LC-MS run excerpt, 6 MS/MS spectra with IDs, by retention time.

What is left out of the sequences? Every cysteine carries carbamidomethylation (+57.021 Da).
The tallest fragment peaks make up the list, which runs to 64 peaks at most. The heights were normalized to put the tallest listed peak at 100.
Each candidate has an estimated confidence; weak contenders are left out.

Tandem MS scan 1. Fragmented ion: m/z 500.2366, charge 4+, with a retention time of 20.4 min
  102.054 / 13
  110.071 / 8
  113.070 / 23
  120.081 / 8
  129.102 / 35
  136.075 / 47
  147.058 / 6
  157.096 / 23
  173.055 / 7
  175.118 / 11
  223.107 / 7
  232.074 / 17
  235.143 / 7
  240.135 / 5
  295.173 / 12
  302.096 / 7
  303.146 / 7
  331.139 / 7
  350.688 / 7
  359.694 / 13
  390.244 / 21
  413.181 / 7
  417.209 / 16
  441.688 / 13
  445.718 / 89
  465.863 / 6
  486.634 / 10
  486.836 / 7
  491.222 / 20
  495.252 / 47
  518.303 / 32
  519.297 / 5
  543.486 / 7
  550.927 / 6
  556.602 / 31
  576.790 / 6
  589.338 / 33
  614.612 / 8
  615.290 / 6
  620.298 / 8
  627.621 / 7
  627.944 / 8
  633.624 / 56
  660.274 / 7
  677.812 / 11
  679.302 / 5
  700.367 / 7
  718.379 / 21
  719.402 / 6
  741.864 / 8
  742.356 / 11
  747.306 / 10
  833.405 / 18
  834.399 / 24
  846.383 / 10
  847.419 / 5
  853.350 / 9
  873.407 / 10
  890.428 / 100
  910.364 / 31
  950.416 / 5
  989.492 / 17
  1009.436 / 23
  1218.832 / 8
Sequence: (carb)-VGMGQKDSYVGDEAQSKR
Probability: 0.99
Runners-up: none in contention
Molecular formula: C81H132N26O31S | Theoretical neutral mass: 1996.9273 Da
Ion assignments:
y(8) 890.428
y(8)(2+) 445.718
y(9)(2+) 495.252
Imm-Y 136.075
internal VG-CO 129.102
y(5) 589.338
y(4) 518.303
y(15)(3+) 556.602
y(15)(2+) 834.399
b(9) 1009.436
internal VG 157.096
y(3) 390.244
y(6) 718.379
y(7) 833.405
y(9) 989.492
y(7)(2+) 417.209
y(6)(2+) 359.694
Imm-E 102.054
y(5)(2+) 295.173
y(12)(2+) 677.812
y(1) 175.118
y(8)-NH3 873.407
y(13)(2+) 741.864
y(11)(2+) 620.298
y(6)-H2O 700.367
b(3) 331.139
y(6)-H2O(2+) 350.688
a(3) 303.146
internal GD 173.055
internal GDE 302.096
y(10)(2+) 576.790
y(6)(3+) 240.135

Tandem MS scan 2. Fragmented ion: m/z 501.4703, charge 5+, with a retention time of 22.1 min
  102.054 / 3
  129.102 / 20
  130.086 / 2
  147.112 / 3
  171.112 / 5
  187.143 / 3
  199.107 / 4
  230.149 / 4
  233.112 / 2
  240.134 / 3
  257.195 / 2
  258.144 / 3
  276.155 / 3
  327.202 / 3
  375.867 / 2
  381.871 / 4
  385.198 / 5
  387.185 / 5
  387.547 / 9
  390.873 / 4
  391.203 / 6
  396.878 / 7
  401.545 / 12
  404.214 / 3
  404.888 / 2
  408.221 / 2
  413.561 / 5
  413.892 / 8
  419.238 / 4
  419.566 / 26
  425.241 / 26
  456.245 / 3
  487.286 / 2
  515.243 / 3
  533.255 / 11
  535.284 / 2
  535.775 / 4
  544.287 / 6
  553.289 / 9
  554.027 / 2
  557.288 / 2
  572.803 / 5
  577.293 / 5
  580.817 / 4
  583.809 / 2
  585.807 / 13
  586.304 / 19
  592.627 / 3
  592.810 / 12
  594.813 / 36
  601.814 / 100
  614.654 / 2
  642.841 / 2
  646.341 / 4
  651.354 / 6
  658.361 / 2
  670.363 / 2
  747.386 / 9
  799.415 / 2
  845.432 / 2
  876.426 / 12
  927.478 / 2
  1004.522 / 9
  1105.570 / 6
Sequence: KKTETQEKNTLPTKETIEQEK
Probability: 0.99
Runners-up: none in contention
Molecular formula: C106H183N29O40 | Theoretical neutral mass: 2502.3177 Da
Ion assignments:
y(10)(2+) 601.814
b(10)(2+) 594.813
b(2)(2+) 129.102
b(10)-NH3(2+) 586.304
b(10)-H2O(2+) 585.807
y(10)-H2O(2+) 592.810
y(7) 876.426
y(10)(3+) 401.545
y(4) 533.255
y(9)(2+) 553.289
y(8) 1004.522
y(6) 747.386
b(10)(3+) 396.878
b(11)(2+) 651.354
b(9)(2+) 544.287
y(9) 1105.570
b(3)-NH3(2+) 171.112
y(3)-NH3 387.185
internal PT 199.107
y(5) 646.341
b(9)-NH3(2+) 535.775
internal KT 230.149
y(3) 404.214
y(1) 147.112
Imm-E 102.054
y(2) 276.155
internal PTKE 456.245
y(4)-H2O 515.243
internal PTK 327.202
y(2)-H2O 258.144
internal PTKET 557.288
b(7) 845.432
b(2) 257.195
b(11)-NH3(2+) 642.841
y(1)-NH3 130.086
b(9)-H2O(2+) 535.284
b(4) 487.286
y(11)(2+) 658.361

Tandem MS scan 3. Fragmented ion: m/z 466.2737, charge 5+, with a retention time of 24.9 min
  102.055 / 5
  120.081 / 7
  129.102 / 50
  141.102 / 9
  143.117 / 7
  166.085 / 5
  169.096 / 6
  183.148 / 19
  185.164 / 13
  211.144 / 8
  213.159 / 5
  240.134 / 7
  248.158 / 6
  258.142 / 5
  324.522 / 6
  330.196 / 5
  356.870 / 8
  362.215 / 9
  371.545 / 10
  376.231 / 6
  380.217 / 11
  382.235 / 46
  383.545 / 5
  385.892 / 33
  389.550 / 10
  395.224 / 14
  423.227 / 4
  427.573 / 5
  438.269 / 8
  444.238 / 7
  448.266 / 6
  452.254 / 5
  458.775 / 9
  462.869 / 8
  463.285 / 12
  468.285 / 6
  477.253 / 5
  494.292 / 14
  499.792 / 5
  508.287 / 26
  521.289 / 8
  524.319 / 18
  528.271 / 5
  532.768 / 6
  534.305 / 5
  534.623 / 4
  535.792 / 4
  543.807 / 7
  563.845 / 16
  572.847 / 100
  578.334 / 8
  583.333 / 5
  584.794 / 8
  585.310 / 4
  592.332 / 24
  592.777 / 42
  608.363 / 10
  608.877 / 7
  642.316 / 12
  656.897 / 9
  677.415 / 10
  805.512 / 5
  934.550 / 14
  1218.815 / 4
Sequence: KCKVSNKGLPAPIEKTISKTK
Probability: 0.90
Runners-up: none in contention
Molecular formula: C102H183N29O30S | Theoretical neutral mass: 2326.3406 Da
Ion assignments:
y(10)(2+) 572.847
y(1)-H2O 129.102
y(10)(3+) 382.235
b(9)(2+) 508.287
b(11)(2+) 592.332
internal LP-CO 183.148
y(9)(2+) 524.319
y(10)-H2O(2+) 563.845
b(11)(3+) 395.224
y(8) 934.550
y(4) 463.285
y(11)(2+) 608.363
y(6) 677.415
b(10)(3+) 371.545
y(12)(2+) 656.897
internal PA-CO 141.102
y(8)-H2O(2+) 458.775
precursor-NH3(5+) 462.869
y(12)(3+) 438.269
internal LP 211.144
internal EK-H2O 240.134
y(2) 248.158
internal PA 169.096
internal EK 258.142
Imm-E 102.055
y(7) 805.512
b(11)-H2O(2+) 583.333
b(12)(3+) 427.573
b(7)(2+) 423.227
b(5)-H2O 585.310

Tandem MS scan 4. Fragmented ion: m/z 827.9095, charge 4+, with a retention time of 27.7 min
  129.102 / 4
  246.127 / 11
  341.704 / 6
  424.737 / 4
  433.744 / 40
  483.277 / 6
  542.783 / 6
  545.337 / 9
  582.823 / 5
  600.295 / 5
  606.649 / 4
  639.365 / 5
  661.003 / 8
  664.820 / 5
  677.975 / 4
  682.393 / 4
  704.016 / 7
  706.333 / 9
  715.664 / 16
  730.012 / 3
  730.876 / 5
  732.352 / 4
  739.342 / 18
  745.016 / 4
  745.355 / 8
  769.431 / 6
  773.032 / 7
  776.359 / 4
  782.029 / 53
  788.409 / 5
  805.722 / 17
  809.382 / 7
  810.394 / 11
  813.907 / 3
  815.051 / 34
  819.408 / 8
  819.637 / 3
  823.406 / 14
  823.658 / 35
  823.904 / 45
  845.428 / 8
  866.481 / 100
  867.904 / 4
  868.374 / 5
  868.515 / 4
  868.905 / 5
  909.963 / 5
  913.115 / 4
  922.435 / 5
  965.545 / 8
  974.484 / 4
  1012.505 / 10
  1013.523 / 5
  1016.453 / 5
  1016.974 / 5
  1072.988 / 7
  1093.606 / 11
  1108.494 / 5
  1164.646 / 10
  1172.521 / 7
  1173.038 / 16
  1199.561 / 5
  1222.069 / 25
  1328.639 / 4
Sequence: CLDNTRKPVDEYKDCHLAQVPSHTVVAR
Probability: 0.99
Runners-up: none in contention
Molecular formula: C140H226N44O45S2 | Theoretical neutral mass: 3307.6190 Da
Ion assignments:
y(8) 866.481
b(19)(3+) 782.029
precursor-NH3(4+) isotope 823.904
y(8)(2+) 433.744
precursor-NH3(4+) 823.658
b(20)(3+) 815.051
b(20)(2+) 1222.069
b(18)(3+) 739.342
b(17)(3+) 715.664
precursor-H2O(4+) 823.406
y(10) 1093.606
b(13)(2+) 810.394
a(2) 246.127
y(11) 1164.646
y(26)(3+) 1012.505
y(5) 545.337
y(9) 965.545
y(15)(2+) 845.428
y(17)(3+) 661.003
b(17)(2+) 1072.988
y(18)(3+) 704.016
b(19)(2+) 1172.521
b(9)(2+) 542.783
y(9)(2+) 483.277
y(6)(2+) 341.704
y(7) 769.431
y(11)(2+) 582.823
b(10)(2+) 600.295
b(10) 1199.561
y(25)(4+) 730.876
b(16)(2+) 1016.453
y(12)(2+) 639.365
b(11)(2+) 664.820
b(18)(2+) 1108.494
b(14)(2+) 867.904
b(11) 1328.639
y(16)(3+) 606.649
y(6) 682.393
y(8)-H2O(2+) 424.737
b(16)(3+) 677.975
internal PVDEYK 732.352

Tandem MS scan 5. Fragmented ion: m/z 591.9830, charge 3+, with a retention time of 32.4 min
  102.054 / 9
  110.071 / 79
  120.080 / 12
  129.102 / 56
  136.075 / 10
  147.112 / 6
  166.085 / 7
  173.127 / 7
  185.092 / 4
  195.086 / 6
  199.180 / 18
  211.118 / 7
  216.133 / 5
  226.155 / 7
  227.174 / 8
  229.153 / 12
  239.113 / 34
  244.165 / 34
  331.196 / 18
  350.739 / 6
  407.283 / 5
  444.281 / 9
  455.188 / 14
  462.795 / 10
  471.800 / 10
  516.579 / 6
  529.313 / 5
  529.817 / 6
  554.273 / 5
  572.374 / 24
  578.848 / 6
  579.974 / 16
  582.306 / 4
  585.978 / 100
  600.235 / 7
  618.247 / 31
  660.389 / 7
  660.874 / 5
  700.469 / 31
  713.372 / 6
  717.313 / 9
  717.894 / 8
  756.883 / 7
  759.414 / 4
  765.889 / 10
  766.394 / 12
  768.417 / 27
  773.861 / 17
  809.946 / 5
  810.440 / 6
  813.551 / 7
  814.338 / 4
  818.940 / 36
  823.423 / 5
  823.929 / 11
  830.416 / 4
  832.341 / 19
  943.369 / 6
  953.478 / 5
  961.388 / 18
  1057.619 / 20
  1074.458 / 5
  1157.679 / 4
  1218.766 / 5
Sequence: HTTDYVDEIKKISPK
Probability: 0.99
Runners-up: none in contention
Molecular formula: C79H128N20O26 | Theoretical neutral mass: 1772.9309 Da
Ion assignments:
precursor-H2O(3+) 585.978
Imm-H 110.071
y(1)-H2O 129.102
y(14)(2+) 818.940
b(2) 239.113
y(2) 244.165
y(6) 700.469
b(5) 618.247
y(13)(2+) 768.417
y(5) 572.374
y(9) 1057.619
b(7) 832.341
b(8) 961.388
y(3) 331.196
b(4) 455.188
b(13)(2+) isotope 766.394
b(13)(2+) 765.889
y(8)-H2O(2+) 462.795
y(8)(2+) 471.800
Imm-Y 136.075
Imm-E 102.054
b(6) 717.313
y(4) 444.281
y(12)(2+) 717.894
y(2)-H2O 226.155
b(13)-H2O(2+) 756.883
y(7) 813.551
b(5)-H2O 600.235
a(2) 211.118
b(8)-H2O 943.369
y(10)(2+) 578.848
b(12)-H2O(2+) 713.372
y(1) 147.112
y(6)(2+) 350.739
y(9)(2+) isotope 529.817
b(9) 1074.458
y(7)(2+) 407.283
y(9)(2+) 529.313
internal SP 185.092
y(13)-H2O(2+) 759.414
b(7)-H2O 814.338

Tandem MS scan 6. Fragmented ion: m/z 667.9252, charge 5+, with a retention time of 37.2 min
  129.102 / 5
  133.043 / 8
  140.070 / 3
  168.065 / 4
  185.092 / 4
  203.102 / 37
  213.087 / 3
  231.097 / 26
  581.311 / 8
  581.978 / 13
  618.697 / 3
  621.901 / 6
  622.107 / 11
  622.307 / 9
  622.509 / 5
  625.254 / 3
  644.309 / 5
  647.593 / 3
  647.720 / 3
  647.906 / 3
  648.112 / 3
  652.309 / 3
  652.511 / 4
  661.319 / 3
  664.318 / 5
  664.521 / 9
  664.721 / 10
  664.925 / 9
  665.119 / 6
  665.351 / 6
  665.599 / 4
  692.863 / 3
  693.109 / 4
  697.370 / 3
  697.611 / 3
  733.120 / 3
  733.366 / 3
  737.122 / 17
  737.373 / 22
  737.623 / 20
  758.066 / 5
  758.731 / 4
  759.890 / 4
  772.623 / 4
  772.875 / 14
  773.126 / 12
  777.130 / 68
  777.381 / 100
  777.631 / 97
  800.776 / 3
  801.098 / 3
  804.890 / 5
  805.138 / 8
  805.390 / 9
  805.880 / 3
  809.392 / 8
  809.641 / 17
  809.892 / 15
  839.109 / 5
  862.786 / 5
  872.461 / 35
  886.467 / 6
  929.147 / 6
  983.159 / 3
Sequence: TECCQAADKAACLLPKLDELRDEGKASSAK
Probability: 0.90
Runners-up: none in contention
Molecular formula: C136H231N41O50S3 | Theoretical neutral mass: 3334.5956 Da
Ion assignments:
a(2) 203.102
y(16)(2+) 872.461
b(2) 231.097
y(16)(3+) 581.978
precursor-NH3(5+) isotope 664.721
precursor-NH3(5+) 664.521
precursor-NH3(5+) 2nd isotope 664.925
Imm-C(cam) 133.043
y(11)(2+) 581.311
precursor-NH3(5+) 3rd isotope 665.119
y(26)(3+) 929.147
y(25)(3+) 886.467
precursor-H2O(5+) 664.318
y(21)(3+) 758.066
b(17)(3+) 644.309
y(23)(3+) 839.109
y(24)(3+) 862.786
y(1)-H2O 129.102
y(14)(2+) 759.890
b(2)-H2O 213.087

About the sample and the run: The sample was taken from Homo sapiens. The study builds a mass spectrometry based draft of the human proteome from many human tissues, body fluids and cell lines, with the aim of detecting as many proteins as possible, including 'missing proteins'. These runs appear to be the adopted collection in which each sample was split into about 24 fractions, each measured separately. Precursors were fragmented using HCD.